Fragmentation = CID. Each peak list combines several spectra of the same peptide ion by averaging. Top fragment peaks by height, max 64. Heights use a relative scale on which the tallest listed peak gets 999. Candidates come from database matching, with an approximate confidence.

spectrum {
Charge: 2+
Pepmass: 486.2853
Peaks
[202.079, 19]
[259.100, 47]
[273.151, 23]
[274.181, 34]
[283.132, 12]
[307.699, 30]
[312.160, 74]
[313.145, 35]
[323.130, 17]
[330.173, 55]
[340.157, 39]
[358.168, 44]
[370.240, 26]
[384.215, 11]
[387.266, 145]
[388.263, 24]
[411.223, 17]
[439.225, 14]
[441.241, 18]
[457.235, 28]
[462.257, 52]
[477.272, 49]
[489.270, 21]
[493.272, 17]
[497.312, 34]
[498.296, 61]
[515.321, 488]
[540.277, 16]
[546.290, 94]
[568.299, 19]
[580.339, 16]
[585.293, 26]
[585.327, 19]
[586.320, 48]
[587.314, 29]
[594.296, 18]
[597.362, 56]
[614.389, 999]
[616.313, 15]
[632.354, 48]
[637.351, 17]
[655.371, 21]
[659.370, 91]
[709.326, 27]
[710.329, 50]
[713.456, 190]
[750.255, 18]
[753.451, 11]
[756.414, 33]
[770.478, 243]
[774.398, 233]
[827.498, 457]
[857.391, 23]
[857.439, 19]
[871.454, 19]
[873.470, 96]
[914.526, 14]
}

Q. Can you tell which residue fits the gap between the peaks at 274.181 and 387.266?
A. The gap is 113.085, which matches leucine or isoleucine (L/I), residue mass 113.084.

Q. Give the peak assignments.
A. b3 = 202.079; b4 = 259.100; y2 = 274.181; y5 2+ = 307.699; a5 = 330.173; b5-H2O = 340.157; b5 = 358.168; y3-NH3 = 370.240; int GVVQ = 384.215; y3 = 387.266; y3 M+1 = 388.263; b6-H2O = 439.225; b6 = 457.235; precursor-H2O 2+ = 477.272; y4-H2O = 497.312; y4-NH3 = 498.296; y4 = 515.321; b7 = 585.293; y5-NH3 = 597.362; y5 = 614.389; y6 = 713.456; y7-NH3 = 753.451; y7 = 770.478; y8 = 827.498; y9 = 914.526

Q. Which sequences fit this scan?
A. GSGGVVQLVR
Chance of being right: 0.99

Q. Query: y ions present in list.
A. y2, y3, y4, y5, y6, y7, y8 and y9.

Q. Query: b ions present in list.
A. b3, b4, b5, b6 and b7.

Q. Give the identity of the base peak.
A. The peak at m/z 614.389 is assigned to y5, which represents the last 5 residues (VQLVR), charge 1+.